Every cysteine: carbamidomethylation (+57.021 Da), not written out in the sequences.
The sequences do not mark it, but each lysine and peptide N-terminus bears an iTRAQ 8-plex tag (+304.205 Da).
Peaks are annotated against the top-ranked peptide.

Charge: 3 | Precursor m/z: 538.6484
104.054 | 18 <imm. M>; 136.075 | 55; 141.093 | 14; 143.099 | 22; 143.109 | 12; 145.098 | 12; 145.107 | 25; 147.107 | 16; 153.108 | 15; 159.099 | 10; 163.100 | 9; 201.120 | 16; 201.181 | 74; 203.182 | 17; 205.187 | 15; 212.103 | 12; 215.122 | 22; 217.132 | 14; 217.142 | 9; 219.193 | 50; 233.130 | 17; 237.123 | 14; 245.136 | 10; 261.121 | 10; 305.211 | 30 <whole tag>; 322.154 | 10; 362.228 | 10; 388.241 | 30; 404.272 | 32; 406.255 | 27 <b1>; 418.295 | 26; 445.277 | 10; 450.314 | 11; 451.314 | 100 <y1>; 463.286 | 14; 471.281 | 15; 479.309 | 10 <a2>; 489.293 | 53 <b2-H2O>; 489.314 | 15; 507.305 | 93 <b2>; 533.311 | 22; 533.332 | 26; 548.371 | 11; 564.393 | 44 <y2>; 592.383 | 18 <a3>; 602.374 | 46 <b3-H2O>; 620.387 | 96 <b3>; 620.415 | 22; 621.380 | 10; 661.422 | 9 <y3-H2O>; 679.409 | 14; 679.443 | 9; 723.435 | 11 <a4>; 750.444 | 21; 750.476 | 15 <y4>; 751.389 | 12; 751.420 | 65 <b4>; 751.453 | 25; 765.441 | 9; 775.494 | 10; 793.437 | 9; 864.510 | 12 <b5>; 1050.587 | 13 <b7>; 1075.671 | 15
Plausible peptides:
1. TTIMLADLK - confident
Modified residues: only the fixed ones
Calculated monoisotopic mass: 1612.9683 Da
Precursor error: -27.8 ppm
Explained intensity: 43%
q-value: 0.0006
Neutral mass: 1612.923 Da

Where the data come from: Species sampled: Arachis hypogaea. Digestion enzyme: trypsin. MS/MS acquired on TripleTOF 5600.